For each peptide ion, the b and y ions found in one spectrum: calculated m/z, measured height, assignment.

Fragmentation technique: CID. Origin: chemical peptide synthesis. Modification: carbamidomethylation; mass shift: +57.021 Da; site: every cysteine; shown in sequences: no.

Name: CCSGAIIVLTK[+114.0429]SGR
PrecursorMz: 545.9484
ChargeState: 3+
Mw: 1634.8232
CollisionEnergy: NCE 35
m_z: [175.119,232.140,281.159,319.172,321.069,331.683,388.225,408.101,437.759,465.122,494.301,536.159,550.843,561.310,586.362,614.872,649.243,658.388,659.336,662.358,702.852,731.363,738.404,762.327,775.442,861.396,874.510,974.480,987.595,1075.527]
ab: [90,100,30,470,70,200,370,30,220,40,140,350,30,490,50,70,529,160,160,999,50,70,20,659,549,400,190,90,20,20]
label: ["y1","y2","y4++","y3","b2","y5++","y6++","b3","y7++","b4","y8++","b5","y9++","y4","y10++","y11++","b6","y12++","b11++","y5","b12++","b13++","y13++","b7","y6","b8","y7","b9","y8","b10"]

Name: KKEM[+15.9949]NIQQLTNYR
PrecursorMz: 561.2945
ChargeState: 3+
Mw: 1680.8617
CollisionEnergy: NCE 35
m_z: [175.119,257.197,277.140,324.163,333.682,338.182,380.705,386.240,397.711,444.734,452.225,461.741,508.763,518.283,533.275,553.273,565.305,575.304,615.829,647.318,648.822,666.357,672.851,713.343,754.382,760.402,777.391,794.416,888.461,922.474,1016.519]
ab: [44,55,33,11,44,110,121,55,44,307,417,55,176,110,187,999,154,33,77,88,132,801,44,66,55,220,384,845,132,362,22]
label: ["y1","b2","y4++","b5++","y5++","y2","b6++","b3","y6++","b7++","y3","y7++","b8++","y8++","b4","y4","b9++","y9++","b10++","b5","y10++","y5","b11++","y11++","b12++","b6","y12++","y6","b7","y7","b8"]

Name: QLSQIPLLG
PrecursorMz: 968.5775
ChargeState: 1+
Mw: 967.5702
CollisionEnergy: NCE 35
m_z: [329.182,399.260,457.241,512.344,570.325,640.403,667.377,727.435,780.461,840.519,893.545]
ab: [50,300,40,50,709,20,20,50,240,20,999]
label: ["b3","y4","b4","y5","b5","y6","b6","y7","b7","y8","b8"]

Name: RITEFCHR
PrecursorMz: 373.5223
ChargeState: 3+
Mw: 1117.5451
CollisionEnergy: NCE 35
m_z: [175.119,236.608,270.192,310.142,312.178,324.179,425.187,472.209,472.724,481.729,500.283,619.277,647.351,807.382]
ab: [164,145,109,872,545,109,36,690,200,182,999,182,200,54]
label: ["y1","y3++","b2","y4++","y2","b5++","y6++","y3","b7++","y7++","b4","y4","b5","b6"]

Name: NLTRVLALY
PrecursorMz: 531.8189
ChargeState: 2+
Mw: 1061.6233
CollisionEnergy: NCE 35
m_z: [182.081,228.134,292.679,295.165,329.182,366.202,367.732,384.740,418.255,441.282,474.797,479.286,485.283,578.355,584.352,697.436,734.456,768.473,835.504,881.557]
ab: [360,140,10,519,20,420,70,160,20,989,30,80,60,30,100,999,80,929,490,869]
label: ["y1","b2","b5++","y2","b3","y3","y6++","b7++","y7++","b8++","y8++","y4","b4","y5","b5","b6","y6","b7","y7","b8"]

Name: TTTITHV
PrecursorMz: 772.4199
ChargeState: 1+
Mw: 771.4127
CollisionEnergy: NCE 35
m_z: [255.145,304.150,356.193,417.234,469.277,518.282,570.325,655.341,671.372]
ab: [440,11,569,43,118,75,247,999,43]
label: ["y2","b3","y3","b4","y4","b5","y5","b6","y6"]

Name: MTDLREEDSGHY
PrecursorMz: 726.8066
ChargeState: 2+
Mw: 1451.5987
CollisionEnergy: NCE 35
m_z: [319.140,348.122,376.162,463.194,553.249,578.221,610.763,617.308,636.270,661.286,707.263,746.350,836.306,875.393,990.420,992.407,1077.452,1105.491,1134.473,1220.518,1271.532]
ab: [160,20,30,559,649,70,60,40,999,50,20,40,40,110,919,40,80,30,440,20,10]
label: ["y2","b3","y3","y4","y9++","y5","y10++","b5","b11++","y11++","y6","b6","y7","b7","b8","y8","b9","y9","b10","y10","b11"]